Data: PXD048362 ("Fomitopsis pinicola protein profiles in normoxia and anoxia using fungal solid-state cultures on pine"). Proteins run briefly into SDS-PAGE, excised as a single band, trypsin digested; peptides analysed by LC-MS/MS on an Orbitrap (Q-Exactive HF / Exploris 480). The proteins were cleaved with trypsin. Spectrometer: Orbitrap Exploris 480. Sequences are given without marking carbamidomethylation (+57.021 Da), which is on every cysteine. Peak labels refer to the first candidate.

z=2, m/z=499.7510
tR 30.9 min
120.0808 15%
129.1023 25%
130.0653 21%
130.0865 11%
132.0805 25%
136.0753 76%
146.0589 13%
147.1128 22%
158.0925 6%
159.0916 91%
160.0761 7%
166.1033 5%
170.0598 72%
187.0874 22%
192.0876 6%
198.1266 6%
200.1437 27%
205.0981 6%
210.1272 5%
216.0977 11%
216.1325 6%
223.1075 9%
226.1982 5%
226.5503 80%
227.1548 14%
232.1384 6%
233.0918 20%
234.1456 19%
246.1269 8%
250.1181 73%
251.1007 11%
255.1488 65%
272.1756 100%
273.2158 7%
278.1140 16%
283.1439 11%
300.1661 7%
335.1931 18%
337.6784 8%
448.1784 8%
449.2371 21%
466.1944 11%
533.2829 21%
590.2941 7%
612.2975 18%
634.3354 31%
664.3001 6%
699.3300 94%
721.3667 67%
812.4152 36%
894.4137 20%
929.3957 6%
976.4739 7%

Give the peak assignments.
147.1128 y1 +K; 234.1456 y2 +S; 335.1931 y3 +T; 449.2371 y4 +N; 612.2975 y5 +Y; 699.3300 y6 +S; 812.4152 y7 +I; 300.1661 b2 +WI; 664.3001 b5 +SYN; 129.1023 y1-H2O; 130.0865 y1-NH3; 216.1325 y2-H2O; 272.1756 a2; 216.0977 int(NT); 223.1075 int(SY-CO); 233.0918 int(SY-H2O); 250.1181 int(YN-CO); 251.1007 int(SY); 278.1140 int(YN); 466.1944 int(SYNT); 136.0753 Y immonium; 159.0916 W immonium

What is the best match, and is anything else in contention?
WISYNTSK
Confidence in the match: confident, 99%
Alternative assignments: none close

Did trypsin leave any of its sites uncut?
Zero.

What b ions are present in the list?
b2 and b5.

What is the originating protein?
NAD(P)-binding protein (DAEQUDRAFT_768833, A0A165MBI6, Daedalea quercina), residues 252 to 259; number of other genes with the same peptide: 1.